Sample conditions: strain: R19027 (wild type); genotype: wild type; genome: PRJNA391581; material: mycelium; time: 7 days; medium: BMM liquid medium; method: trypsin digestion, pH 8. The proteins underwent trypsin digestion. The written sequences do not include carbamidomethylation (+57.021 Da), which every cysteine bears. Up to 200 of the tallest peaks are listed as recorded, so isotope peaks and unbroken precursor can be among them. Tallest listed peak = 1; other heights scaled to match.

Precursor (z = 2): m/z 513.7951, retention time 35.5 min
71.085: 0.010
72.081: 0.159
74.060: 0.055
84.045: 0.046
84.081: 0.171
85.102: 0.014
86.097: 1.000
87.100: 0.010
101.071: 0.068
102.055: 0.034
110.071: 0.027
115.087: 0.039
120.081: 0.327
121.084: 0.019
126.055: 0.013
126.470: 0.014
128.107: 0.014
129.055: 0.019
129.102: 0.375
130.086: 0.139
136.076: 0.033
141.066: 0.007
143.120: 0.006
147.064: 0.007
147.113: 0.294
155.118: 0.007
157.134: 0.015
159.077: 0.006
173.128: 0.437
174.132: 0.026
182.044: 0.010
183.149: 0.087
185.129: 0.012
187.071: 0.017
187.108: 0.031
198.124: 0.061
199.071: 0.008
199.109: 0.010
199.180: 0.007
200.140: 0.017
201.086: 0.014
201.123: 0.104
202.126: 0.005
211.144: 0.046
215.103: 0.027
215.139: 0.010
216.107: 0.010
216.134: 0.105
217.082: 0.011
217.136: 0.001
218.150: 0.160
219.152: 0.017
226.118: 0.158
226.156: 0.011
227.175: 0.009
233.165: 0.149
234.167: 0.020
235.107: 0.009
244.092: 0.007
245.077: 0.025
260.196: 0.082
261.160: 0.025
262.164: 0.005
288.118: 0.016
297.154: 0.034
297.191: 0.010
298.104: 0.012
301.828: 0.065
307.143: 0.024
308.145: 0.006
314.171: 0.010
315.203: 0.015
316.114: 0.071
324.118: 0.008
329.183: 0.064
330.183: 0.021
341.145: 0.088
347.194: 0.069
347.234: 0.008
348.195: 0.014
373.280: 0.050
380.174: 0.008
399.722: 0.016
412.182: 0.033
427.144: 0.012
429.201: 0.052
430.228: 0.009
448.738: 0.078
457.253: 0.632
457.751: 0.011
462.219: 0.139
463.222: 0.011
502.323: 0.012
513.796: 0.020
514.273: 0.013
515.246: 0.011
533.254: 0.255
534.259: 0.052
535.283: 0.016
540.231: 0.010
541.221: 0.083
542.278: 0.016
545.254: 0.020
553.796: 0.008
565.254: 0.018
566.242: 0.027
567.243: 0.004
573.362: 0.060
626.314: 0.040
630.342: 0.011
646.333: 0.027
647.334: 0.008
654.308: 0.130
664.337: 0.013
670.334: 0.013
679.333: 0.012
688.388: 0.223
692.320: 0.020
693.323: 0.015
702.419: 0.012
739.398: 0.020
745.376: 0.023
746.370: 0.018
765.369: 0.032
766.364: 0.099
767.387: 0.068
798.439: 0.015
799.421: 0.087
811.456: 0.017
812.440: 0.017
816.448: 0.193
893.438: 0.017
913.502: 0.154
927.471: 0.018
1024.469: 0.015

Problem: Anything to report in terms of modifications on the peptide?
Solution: No, nothing to report.

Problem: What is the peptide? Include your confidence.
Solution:
#1 IPQDAELLK: 99%

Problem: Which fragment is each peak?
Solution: {"147.113": "y1", "260.196": "y2", "373.280": "y3", "502.323": "y4", "573.362": "y5", "688.388": "y6", "816.448": "y7", "913.502": "y8", "457.253": "y8²⁺", "211.144": "b2", "654.308": "b6", "767.387": "b7", "129.102": "y1-H2O", "130.086": "y1-NH3", "798.439": "y7-H2O", "799.421": "y7-NH3", "399.722": "y7-H2O²⁺", "448.738": "y8-NH3²⁺", "183.149": "a2", "626.314": "a6", "739.398": "a7", "513.796": "prec²⁺", "159.077": "internal DA-CO", "187.071": "internal DA", "198.124": "internal PQ-CO", "199.180": "internal LL-CO", "201.086": "internal AE", "226.118": "internal PQ", "227.175": "internal LL", "244.092": "internal QD", "298.104": "internal DAE-H2O", "314.171": "internal AEL", "316.114": "internal DAE", "341.145": "internal PQD", "412.182": "internal PQDA", "541.221": "internal PQDAE", "84.045": "Imm-E-H2O", "84.081": "Imm-K-NH3", "86.097": "Imm-L/I", "101.071": "Imm-Q", "102.055": "Imm-E", "87.100": "Imm-L/I iso1", "457.751": "y8²⁺ iso1"}

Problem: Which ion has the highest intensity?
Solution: m/z 86.097 represents Imm-L/I, namely the immonium ion of leucine or isoleucine.

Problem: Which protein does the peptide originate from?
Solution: PCI domain-containing protein (SMACR_04308, A0A8S9A2G9), residues 321 to 329.

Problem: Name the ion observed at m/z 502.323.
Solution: m/z 502.323 is y4: the last 4 residues (ELLK), charge 1+.

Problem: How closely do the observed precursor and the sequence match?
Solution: Theoretical m/z = 513.7951, thus error = -0.1 ppm.